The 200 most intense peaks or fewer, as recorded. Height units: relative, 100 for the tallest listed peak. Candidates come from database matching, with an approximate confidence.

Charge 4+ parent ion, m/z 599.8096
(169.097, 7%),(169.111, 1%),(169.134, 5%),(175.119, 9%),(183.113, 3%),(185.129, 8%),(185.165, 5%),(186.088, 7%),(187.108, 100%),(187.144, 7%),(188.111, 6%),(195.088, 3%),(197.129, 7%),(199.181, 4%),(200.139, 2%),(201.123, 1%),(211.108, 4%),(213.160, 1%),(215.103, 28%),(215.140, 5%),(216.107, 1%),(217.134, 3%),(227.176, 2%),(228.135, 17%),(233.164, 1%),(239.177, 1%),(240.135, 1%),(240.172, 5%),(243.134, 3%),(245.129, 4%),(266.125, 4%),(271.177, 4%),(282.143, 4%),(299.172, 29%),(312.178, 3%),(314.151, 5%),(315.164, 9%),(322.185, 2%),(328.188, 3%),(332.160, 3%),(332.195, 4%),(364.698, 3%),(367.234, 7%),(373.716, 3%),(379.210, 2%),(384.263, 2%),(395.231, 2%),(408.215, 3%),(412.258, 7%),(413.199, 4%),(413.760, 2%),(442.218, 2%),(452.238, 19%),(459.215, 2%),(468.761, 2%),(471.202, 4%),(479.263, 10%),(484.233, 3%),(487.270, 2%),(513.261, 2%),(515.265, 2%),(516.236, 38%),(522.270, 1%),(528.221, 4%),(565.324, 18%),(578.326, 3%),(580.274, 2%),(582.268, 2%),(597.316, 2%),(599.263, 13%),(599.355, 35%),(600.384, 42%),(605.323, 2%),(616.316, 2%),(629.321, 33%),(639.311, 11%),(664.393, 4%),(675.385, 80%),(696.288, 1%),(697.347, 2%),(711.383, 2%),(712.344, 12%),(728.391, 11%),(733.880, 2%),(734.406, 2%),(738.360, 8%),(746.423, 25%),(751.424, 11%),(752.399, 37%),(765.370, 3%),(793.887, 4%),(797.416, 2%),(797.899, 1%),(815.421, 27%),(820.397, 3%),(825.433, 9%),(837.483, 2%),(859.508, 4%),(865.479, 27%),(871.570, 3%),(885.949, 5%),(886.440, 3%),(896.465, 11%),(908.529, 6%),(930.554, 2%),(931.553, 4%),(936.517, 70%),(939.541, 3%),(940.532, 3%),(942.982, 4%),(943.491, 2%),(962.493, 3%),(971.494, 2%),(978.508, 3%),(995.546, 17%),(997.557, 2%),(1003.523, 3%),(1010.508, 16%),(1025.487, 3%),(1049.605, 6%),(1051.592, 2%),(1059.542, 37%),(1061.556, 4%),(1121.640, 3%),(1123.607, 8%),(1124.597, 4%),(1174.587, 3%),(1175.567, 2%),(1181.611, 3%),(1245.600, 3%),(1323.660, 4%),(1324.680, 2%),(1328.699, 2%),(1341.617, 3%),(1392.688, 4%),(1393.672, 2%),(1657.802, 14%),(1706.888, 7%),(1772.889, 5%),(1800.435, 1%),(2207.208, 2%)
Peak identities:
y1 +R	175.119
y2 +H	312.178
y3 +M[Oxidation]	459.215
y4 +G	516.236
y5 +L	629.321
y5++	315.164
y6 +V	728.391
y6++	364.698
y7 +S	815.421
y7++	408.215
y8 +F	962.493
y9 +P	1059.542
y11 +AD	1245.600
y12 +F	1392.688
y13++ +H	765.370
y14++ +G	793.887
y15 +A	1657.802
y16++ +I	885.949
b2 +DV	215.103
b3 +I	328.188
y4-CH4SO	452.238
y5-CH4SO	565.324
y6-CH4SO	664.393
y7-CH4SO	751.424
y7-H2O	797.416
y9-CH4SO	995.546
y11-CH4SO	1181.611
y15-H2O++	820.397
y16-CH4SO	1706.888
a2	187.108
int. AGH	266.125
int. INA	299.172
int. PFS-H2O	314.151
int. PFS	332.160
int. IAGH	379.210
int. INAL	412.258
int. HFAD	471.202
a2 13C	188.111
b2 13C	216.107
Top candidate: DVINALIAGHFADPFSVLGM[Oxidation]HR
Estimated confidence: high, 99%
Modified residues: oxidation on M20 | Molecular formula: C108H166N30O30S | Calculated monoisotopic mass: 2395.2107 Da | Mass error: -0.6 ppm | Matched intensity: 41% | Backbone bonds with an ion: 17 of 21 | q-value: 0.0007 | From protein: 1,4-alpha-glucan branching enzyme GlgB (glgB, A0A6S5JXN7) | Protein positions: 33-54 | Organism: Enterobacter cloacae | Order not fixed by the main ion series: D1-V2, N4-L6, A12-D13

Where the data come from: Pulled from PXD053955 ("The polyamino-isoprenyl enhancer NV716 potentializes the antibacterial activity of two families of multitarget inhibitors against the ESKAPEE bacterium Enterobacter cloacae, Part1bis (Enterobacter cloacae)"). The sample was sourced from Enterobacter cloacae. Recorded for this sample: strain: ATCC 23355; material: cell lysate; extract: streptavidin enrichment of click-labelled proteins. Digestion was done with trypsin. Source instrument: Q Exactive Plus. These are deconvoluted peaks, so an ion of higher charge, the precursor included, can appear at its 1+ m/z.